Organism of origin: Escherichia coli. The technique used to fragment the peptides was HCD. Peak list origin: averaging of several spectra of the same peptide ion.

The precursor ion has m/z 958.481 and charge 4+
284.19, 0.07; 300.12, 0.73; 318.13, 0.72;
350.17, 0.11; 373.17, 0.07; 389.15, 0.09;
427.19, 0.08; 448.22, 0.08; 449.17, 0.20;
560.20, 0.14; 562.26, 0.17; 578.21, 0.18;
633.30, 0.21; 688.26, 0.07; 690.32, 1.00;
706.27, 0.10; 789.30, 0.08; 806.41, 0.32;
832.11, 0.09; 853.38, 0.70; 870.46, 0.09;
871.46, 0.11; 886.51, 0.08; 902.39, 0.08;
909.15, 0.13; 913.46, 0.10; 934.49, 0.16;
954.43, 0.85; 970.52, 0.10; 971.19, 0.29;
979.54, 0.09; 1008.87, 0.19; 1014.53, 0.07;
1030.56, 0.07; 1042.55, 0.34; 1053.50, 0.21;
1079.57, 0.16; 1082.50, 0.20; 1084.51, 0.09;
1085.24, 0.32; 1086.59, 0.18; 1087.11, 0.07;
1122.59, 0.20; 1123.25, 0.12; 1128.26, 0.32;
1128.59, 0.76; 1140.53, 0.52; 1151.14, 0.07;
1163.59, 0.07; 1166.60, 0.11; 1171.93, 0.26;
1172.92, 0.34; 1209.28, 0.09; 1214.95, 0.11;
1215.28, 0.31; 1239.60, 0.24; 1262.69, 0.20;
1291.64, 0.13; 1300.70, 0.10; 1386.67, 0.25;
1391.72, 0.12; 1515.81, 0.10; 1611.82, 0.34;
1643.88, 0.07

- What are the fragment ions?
  448.22: y_4
562.26: y_5
633.30: y_6
690.32: y_7
853.38: y_8
427.19: y_8++
954.43: y_9
1053.50: y_10
1140.53: y_11
1239.60: y_12
1386.67: y_13
1611.82: y_15
806.41: y_15++
870.46: y_16++
970.52: y_18++
1262.69: y_23++
909.15: y_25+++
971.19: y_26+++
1008.87: y_27+++
1042.55: y_28+++
1085.24: y_29+++
1128.26: y_30+++
1171.93: y_31+++
1214.95: y_32+++
318.13: b_3
449.17: b_4
578.21: b_5
706.27: b_6
300.12: b_3-H2O
560.20: b_5-H2O
688.26: b_6-H2O
789.30: b_7-H2O
902.39: b_8-H2O
389.15: int MEQ
1128.59: y_30+++ 13C
1215.28: y_32+++ 13C

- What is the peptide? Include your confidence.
  TSEMEQTLWNSIDRLSSLKPKFVSVTYGANSGER
Confidence: 99%